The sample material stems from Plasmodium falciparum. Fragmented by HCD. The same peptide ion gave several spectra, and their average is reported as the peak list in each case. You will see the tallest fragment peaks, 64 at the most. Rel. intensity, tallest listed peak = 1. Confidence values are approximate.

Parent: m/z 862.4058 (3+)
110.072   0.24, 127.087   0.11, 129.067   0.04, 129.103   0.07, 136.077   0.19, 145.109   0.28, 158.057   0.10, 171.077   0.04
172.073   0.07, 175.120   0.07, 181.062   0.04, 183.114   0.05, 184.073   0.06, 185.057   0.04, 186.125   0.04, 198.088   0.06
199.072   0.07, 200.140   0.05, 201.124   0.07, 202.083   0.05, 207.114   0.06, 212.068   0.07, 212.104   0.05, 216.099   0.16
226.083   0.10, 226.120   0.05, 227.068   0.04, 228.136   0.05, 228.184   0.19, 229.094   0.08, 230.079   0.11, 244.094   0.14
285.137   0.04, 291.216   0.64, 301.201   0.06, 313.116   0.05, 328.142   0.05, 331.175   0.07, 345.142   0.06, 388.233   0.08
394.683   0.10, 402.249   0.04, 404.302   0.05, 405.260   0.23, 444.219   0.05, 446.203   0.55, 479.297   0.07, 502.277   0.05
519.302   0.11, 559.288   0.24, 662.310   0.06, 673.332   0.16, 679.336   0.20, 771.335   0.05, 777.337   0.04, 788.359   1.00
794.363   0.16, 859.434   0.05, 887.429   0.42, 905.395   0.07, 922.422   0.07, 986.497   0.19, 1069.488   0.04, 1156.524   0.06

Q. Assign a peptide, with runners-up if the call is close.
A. [iTRAQ4plex]-GEDINDVVVTNESFQDC[Carbamidomethyl]NNK[iTRAQ4plex]
Estimated confidence: 99%

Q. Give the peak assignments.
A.
| m/z | ion |
|---|---|
| 145.109 | cleaved tag |
| 183.114 | int. VT-H2O |
| 198.088 | int. TN-H2O |
| 200.140 | int. IN-CO |
| 201.124 | int. VT |
| 202.083 | int. ND-CO |
| 216.099 | int. TN |
| 226.083 | int. NE-H2O |
| 228.136 | int. IN |
| 229.094 | int. NN |
| 230.079 | int. ND |
| 244.094 | int. NE |
| 291.216 | y1 |
| 331.175 | b2 |
| 345.142 | int. TNE |
| 388.233 | y2-NH3 |
| 405.260 | y2 |
| 444.219 | int. VTNE |
| 446.203 | b3 |
| 502.277 | y3-NH3 |
| 519.302 | y3 |
| 559.288 | b4 |
| 662.310 | y4-NH3 |
| 673.332 | b5 |
| 679.336 | y4 |
| 771.335 | b6-NH3 |
| 777.337 | y5-NH3 |
| 788.359 | b6 |
| 794.363 | y5 |
| 859.434 | a7 |
| 887.429 | b7 |
| 905.395 | y6-NH3 |
| 922.422 | y6 |
| 986.497 | b8 |
| 1069.488 | y7 |
| 1156.524 | y8 |